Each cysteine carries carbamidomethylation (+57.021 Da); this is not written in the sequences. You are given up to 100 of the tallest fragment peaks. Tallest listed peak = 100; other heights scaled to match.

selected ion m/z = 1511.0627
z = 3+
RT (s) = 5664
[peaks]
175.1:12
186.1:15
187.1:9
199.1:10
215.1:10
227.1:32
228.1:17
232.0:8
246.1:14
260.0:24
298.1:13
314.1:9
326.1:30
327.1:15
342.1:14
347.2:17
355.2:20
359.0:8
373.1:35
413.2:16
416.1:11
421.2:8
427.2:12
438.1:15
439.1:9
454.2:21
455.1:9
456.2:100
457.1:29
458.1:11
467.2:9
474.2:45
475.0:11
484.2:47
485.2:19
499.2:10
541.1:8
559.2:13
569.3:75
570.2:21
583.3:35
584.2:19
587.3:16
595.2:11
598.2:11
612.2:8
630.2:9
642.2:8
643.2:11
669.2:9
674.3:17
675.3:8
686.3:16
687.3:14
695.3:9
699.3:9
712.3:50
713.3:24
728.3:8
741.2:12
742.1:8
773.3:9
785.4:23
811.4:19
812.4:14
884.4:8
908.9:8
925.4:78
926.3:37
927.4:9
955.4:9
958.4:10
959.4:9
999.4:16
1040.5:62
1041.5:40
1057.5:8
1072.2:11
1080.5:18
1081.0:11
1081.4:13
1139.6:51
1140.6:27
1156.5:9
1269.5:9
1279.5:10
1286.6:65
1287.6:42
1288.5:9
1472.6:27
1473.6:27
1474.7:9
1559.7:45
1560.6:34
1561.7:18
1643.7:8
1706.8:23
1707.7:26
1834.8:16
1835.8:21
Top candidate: (carb)-DTLTISGKPEVTCVVVDVGQDDPEVQFSWFVDNVEVHTAR
Probability correct: 0.85
Modifications: carbamylation on the N-terminus
Calculated mass: 4530.1649 Da
Precursor error: +0.3 ppm
Share of listed intensity explained: 67%
Neutral mass: 4530.166 Da
Fragment matches: {"y1": 175.1, "a2": 232.0, "y2": 246.1, "b2": 260.0, "y3": 347.2, "b3-18": 355.2, "b3": 373.1, "b8-18^2": 421.2, "b4-18": 456.2, "b4-18 isotope": 457.1, "y4-17": 467.2, "b4": 474.2, "b4 isotope": 475.0, "y4": 484.2, "y4 isotope": 485.2, "b5-18": 569.3, "b5-18 isotope": 570.2, "y5": 583.3, "b5": 587.3, "b12^2": 643.2, "b6": 674.3, "b6 isotope": 675.3, "y6-17": 695.3, "y6": 712.3, "y7": 811.4, "y15-18^2": 908.9, "y8": 925.4, "y8 isotope": 926.3, "y9": 1040.5, "y9 isotope": 1041.5, "a10": 1057.5, "y18^2": 1080.5, "y10": 1139.6, "y10 isotope": 1140.6, "a11": 1156.5, "y11-17": 1269.5, "y11": 1286.6, "y11 isotope": 1287.6, "y12": 1472.6, "y12 isotope": 1473.6, "y13": 1559.7, "y13 isotope": 1560.6, "b15": 1643.7, "y14": 1706.8, "y14 isotope": 1707.7, "y15": 1834.8, "y15 isotope": 1835.8}

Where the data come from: Digest: trypsin. Fragmentation | HCD. MS2 resolution: low (0.5 m/z tolerance).